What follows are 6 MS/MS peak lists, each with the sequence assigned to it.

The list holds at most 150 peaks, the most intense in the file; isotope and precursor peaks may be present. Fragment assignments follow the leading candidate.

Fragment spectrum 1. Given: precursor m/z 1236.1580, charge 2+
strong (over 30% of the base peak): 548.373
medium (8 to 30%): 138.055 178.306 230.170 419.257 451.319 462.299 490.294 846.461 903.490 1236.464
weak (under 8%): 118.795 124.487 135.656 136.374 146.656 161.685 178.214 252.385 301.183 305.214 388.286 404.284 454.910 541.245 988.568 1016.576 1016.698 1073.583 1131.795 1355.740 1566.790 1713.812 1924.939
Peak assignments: 451.319 [y(1)+]; 548.373 [y(2)+]; 419.257 [b(1)+]; 490.294 [b(2)+]; 846.461 [b(6)+]; 903.490 [b(7)+]; 1016.576 [b(8)+]; 1073.583 [b(9)+]; 1566.790 [b(13)+]; 462.299 [a(2)+]; 988.568 [a(8)+]; 305.214 [whole tag]
Proposed peptide: [TMTpro]-NAPSTAGLGYGSWEIDPK[TMTpro]
Assignment confidence: 0.99
Theoretical neutral mass: 2470.2989 Da; Backbone bonds with an ion: 9 of 17; Precursor neutral mass: 2470.301 Da

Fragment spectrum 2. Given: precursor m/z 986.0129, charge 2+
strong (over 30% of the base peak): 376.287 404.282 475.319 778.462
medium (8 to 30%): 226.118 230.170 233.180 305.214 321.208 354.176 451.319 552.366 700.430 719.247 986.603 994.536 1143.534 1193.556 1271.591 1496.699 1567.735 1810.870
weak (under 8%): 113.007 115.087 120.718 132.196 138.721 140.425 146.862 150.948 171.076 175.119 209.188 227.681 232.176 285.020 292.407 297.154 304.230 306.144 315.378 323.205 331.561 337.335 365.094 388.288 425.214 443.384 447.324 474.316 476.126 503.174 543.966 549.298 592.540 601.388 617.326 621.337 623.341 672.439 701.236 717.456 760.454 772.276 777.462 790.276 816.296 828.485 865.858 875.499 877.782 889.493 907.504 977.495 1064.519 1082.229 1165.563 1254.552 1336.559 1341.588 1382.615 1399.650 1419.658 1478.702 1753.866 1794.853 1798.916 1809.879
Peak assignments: 451.319 [y(1)+]; 552.366 [y(2)+]; 778.462 [y(4)+]; 907.504 [y(5)+]; 994.536 [y(6)+]; 1143.534 [y(7)+]; 1271.591 [y(8)+]; 1399.650 [y(9)+]; 1496.699 [y(10)+]; 1567.735 [y(11)+]; 404.282 [b(1)+]; 475.319 [b(2)+]; 700.430 [b(4)+]; 828.485 [b(5)+]; 1064.519 [b(7)+]; 1193.556 [b(8)+]; 1419.658 [b(10)+]; 760.454 [y(4)-H2O+]; 889.493 [y(5)-H2O+]; 1382.615 [y(9)-NH3+]; 1478.702 [y(10)-H2O+]; 376.287 [a(1)+]; 447.324 [a(2)+]; 672.439 [a(4)+]; 1165.563 [a(8)+]; 226.118 [int(PQ)]; 297.154 [int(APQ)]; 354.176 [int(PQQ)]; 365.094 [int(QC[+45.9877]S)]; 425.214 [int(APQQ)]; 503.174 [int(PQQC[+45.9877])]; 719.247 [int(PQQC[+45.9877]SE)]; 305.214 [whole tag]
Proposed peptide: [+304.2071]-VAPQQC[+45.9877]SEPETK[+304.2071]
Assignment confidence: 0.90
Precursor neutral mass: 1970.011 Da

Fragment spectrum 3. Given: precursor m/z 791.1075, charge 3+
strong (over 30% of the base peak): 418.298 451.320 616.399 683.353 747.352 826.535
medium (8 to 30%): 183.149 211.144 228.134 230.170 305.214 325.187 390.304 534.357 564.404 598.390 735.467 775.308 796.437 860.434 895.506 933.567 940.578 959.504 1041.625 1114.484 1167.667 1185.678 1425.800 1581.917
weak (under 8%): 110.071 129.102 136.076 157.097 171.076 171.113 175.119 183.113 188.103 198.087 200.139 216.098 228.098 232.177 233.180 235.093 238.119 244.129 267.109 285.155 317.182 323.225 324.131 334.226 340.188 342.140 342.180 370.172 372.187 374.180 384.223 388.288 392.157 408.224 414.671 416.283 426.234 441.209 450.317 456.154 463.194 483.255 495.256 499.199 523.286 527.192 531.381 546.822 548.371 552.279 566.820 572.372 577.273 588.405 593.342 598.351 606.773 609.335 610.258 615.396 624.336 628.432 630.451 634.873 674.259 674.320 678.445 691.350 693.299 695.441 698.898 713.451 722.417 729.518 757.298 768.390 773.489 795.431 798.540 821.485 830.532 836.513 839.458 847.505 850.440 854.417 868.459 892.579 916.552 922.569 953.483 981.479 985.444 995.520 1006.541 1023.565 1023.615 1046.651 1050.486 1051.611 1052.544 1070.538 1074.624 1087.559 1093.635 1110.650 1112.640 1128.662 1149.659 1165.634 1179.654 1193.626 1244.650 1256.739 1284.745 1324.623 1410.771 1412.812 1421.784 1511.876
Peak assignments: 451.320 [y(1)+]; 598.351 [y(2)+]; 747.352 [y(3)+]; 374.180 [y(3)++]; 860.434 [y(4)+]; 959.504 [y(5)+]; 1087.559 [y(6)+]; 418.298 [b(1)+]; 616.399 [b(3)+]; 713.451 [b(4)+]; 826.535 [b(5)+]; 940.578 [b(6)+]; 1041.625 [b(7)+]; 1128.662 [b(8)+]; 1185.678 [b(9)+]; 1284.745 [b(10)+]; 1412.812 [b(11)+]; 1511.876 [b(12)+]; 534.357 [y(2)-CH4SO+]; 683.353 [y(3)-CH4SO+]; 342.180 [y(3)-CH4SO++]; 796.437 [y(4)-CH4SO+]; 895.506 [y(5)-CH4SO+]; 1023.565 [y(6)-CH4SO+]; 1070.538 [y(6)-NH3+]; 1179.654 [y(8)-CH4SO+]; 598.390 [b(3)-H2O+]; 695.441 [b(4)-H2O+]; 922.569 [b(6)-H2O+]; 1023.615 [b(7)-H2O+]; 1110.650 [b(8)-H2O+]; 1167.667 [b(9)-H2O+]; 390.304 [a(1)+]; 588.405 [a(3)+]; 798.540 [a(5)+]; 129.102 [int(GV-CO)]; 157.097 [int(GV)]; 183.149 [int(PL-CO)]; 188.103 [int(NT-CO)]; 198.087 [int(NT-H2O)]; 200.139 [int(LN-CO)]; 211.144 [int(PL)]; 216.098 [int(NT)]; 228.134 [int(LN)]; 244.129 [int(SGV)]; 285.155 [int(GVQ)]; 325.187 [int(PLN)]; 372.187 [int(SGVQ)]; 384.223 [int(GVQV)]; 426.234 [int(TPLN)]; 523.286 [int(PTPLN)]; 624.336 [int(PTPLNT)]; 305.214 [whole tag]
Proposed peptide: [+304.2071]-IPTPLNTSGVQVIC[+45.9877]M[+15.9949]K[+304.2071]
Assignment confidence: 0.90
Precursor neutral mass: 2370.301 Da

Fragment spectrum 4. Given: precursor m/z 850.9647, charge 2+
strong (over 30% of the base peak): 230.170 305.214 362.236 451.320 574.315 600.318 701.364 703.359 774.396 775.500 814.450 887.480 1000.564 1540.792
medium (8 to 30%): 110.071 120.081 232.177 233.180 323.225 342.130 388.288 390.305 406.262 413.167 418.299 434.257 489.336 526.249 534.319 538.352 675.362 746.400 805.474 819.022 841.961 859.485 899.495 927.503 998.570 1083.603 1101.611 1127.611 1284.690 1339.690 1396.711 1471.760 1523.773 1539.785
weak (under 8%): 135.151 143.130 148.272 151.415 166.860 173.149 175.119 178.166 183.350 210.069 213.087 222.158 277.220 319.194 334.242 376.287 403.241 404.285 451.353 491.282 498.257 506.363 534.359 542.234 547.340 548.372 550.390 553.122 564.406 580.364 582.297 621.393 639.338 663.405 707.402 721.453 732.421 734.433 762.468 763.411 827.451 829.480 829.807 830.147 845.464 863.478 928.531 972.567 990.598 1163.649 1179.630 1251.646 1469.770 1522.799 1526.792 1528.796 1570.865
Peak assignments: 451.320 [y(1)+]; 600.318 [y(2)+]; 701.364 [y(3)+]; 814.450 [y(4)+]; 998.570 [y(6)+]; 1127.611 [y(7)+]; 1339.690 [y(9)+]; 362.236 [b(1)+]; 574.315 [b(3)+]; 703.359 [b(4)+]; 774.396 [b(5)+]; 887.480 [b(6)+]; 1000.564 [b(7)+]; 1101.611 [b(8)+]; 1083.603 [b(8)-H2O+]; 334.242 [a(1)+]; 675.362 [a(4)+]; 746.400 [a(5)+]; 859.485 [a(6)+]; 972.567 [a(7)+]; 841.961 [precursor-H2O++]; 213.087 [int(PD)]; 342.130 [int(PDE)]; 413.167 [int(PDEA)]; 526.249 [int(PDEAL)]; 639.338 [int(PDEALL)]; 305.214 [whole tag]; 135.151 [reporter ion]
Proposed peptide: [+304.2071]-GPDEALLTC[+45.9877]K[+304.2071]
Assignment confidence: 0.90
Precursor neutral mass: 1699.915 Da

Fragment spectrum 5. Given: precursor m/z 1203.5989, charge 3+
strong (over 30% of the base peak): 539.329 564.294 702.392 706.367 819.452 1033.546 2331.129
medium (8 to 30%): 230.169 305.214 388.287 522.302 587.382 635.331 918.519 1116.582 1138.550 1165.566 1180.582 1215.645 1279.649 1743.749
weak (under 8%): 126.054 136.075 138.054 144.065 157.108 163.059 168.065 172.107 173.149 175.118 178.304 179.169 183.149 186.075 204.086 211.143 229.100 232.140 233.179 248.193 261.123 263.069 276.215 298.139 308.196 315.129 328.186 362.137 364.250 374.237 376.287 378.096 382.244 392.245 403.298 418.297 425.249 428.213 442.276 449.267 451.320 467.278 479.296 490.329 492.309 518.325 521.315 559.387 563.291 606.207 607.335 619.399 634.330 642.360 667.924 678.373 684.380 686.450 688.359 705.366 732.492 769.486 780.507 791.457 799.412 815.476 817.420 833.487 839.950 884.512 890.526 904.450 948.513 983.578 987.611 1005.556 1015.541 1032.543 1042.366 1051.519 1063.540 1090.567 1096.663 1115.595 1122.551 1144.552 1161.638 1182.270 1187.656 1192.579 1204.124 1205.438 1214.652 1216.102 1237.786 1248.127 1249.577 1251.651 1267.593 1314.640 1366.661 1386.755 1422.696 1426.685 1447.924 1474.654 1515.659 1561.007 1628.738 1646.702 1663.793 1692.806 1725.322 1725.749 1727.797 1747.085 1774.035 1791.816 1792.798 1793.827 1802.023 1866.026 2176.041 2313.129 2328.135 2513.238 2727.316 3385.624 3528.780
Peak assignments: 175.118 [y(1)+]; 232.140 [y(2)+]; 442.276 [y(4)+]; 539.329 [y(5)+]; 702.392 [y(6)+]; 817.420 [y(7)+]; 904.450 [y(8)+]; 1051.519 [y(9)+]; 1138.550 [y(10)+]; 1267.593 [y(11)+]; 1366.661 [y(12)+]; 1515.659 [y(13)+]; 1646.702 [y(14)+]; 1743.749 [y(15)+]; 2176.041 [y(16)+]; 1165.566 [y(18)++]; 392.245 [b(1)+]; 449.267 [b(2)+]; 564.294 [b(3)+]; 635.331 [b(4)+]; 706.367 [b(5)+]; 819.452 [b(6)+]; 918.519 [b(7)+]; 1033.546 [b(8)+]; 1180.582 [b(9)+]; 1279.649 [b(10)+]; 1866.026 [b(13)+]; 157.108 [y(1)-H2O+]; 425.249 [y(4)-NH3+]; 522.302 [y(5)-NH3+]; 799.412 [y(7)-H2O+]; 1249.577 [y(11)-H2O+]; 1725.749 [y(15)-H2O+]; 688.359 [b(5)-H2O+]; 1015.541 [b(8)-H2O+]; 1116.582 [b(9)-CH4SO+]; 1215.645 [b(10)-CH4SO+]; 1802.023 [b(13)-CH4SO+]; 364.250 [a(1)+]; 607.335 [a(4)+]; 678.373 [a(5)+]; 791.457 [a(6)+]; 890.526 [a(7)+]; 1005.556 [a(8)+]; 1251.651 [a(10)+]; 183.149 [int(PL-CO)]; 211.143 [int(PL)]; 229.100 [int(PM)]; 261.123 [int(YP)]; 263.069 [int(DM[+15.9949])]; 308.196 [int(PPL)]; 315.129 [int(GDAA)]; 328.186 [int(IVD)]; 362.137 [int(VDM[+15.9949])]; 378.096 [int(PMC[+45.9877])]; 490.329 [int(GK[+304.2071])]; 587.382 [int(PGK[+304.2071])]; 606.207 [int(PMC[+45.9877]VE)]; 686.450 [int(VPGK[+304.2071])]; 815.476 [int(PGK[+304.2071]PM)]; 136.075 [Y immonium]; 305.214 [whole tag]
Proposed peptide: [+304.2071]-SGDAAIVDM[+15.9949]VPGK[+304.2071]PMC[+45.9877]VESFSDYPPLGR
Assignment confidence: 0.90
Precursor neutral mass: 3607.775 Da

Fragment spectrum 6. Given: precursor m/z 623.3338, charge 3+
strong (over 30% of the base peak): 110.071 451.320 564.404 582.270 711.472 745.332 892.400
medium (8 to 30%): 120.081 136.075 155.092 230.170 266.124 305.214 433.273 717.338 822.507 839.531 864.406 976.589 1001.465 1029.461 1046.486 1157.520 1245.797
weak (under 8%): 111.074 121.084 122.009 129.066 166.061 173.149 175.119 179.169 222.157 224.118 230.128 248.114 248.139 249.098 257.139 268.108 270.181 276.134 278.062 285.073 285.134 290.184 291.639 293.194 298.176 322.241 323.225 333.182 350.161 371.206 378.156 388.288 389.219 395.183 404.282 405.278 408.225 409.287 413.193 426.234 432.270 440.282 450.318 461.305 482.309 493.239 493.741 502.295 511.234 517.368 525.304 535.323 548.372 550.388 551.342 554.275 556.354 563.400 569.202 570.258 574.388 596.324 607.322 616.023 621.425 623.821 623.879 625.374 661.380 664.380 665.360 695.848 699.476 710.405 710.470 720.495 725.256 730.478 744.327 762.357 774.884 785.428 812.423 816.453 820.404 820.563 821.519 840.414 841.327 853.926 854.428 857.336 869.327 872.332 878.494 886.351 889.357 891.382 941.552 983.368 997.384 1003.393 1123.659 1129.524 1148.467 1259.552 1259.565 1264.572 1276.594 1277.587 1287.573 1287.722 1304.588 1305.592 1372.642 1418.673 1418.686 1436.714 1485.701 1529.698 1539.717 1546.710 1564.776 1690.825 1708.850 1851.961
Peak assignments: 451.320 [y(1)+]; 564.404 [y(2)+]; 711.472 [y(3)+]; 839.531 [y(4)+]; 976.589 [y(5)+]; 1123.659 [y(6)+]; 433.273 [b(1)+]; 582.270 [b(2)+]; 745.332 [b(3)+]; 892.400 [b(4)+]; 1029.461 [b(5)+]; 1157.520 [b(6)+]; 1304.588 [b(7)+]; 821.519 [y(4)-H2O+]; 822.507 [y(4)-NH3+]; 1418.686 [y(8)-NH3+]; 570.258 [b(6)-H2O++]; 405.278 [a(1)+]; 554.275 [a(2)+]; 717.338 [a(3)+]; 864.406 [a(4)+]; 1001.465 [a(5)+]; 1129.524 [a(6)+]; 1276.594 [a(7)+]; 248.139 [int(QF-CO)]; 257.139 [int(FH-CO)]; 266.124 [int(HQ)]; 276.134 [int(QF)]; 285.134 [int(FH)]; 389.219 [int(QFL)]; 413.193 [int(FHQ)]; 110.071 [H immonium]; 120.081 [F immonium]; 136.075 [Y immonium]; 305.214 [whole tag]; 111.074 [H immonium M+1]; 121.084 [F immonium M+1]; 1277.587 [a(7)+ M+1]; 1305.592 [b(7)+ M+1]
Proposed peptide: [+304.2071]-QC[+45.9877]YFHQFLK[+304.2071]
Assignment confidence: 0.90
Precursor neutral mass: 1866.980 Da

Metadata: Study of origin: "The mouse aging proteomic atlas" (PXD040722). Taxonomy: Mus musculus. Protein digestion was performed with trypsin. Note that the instrument was Orbitrap Fusion Lumos.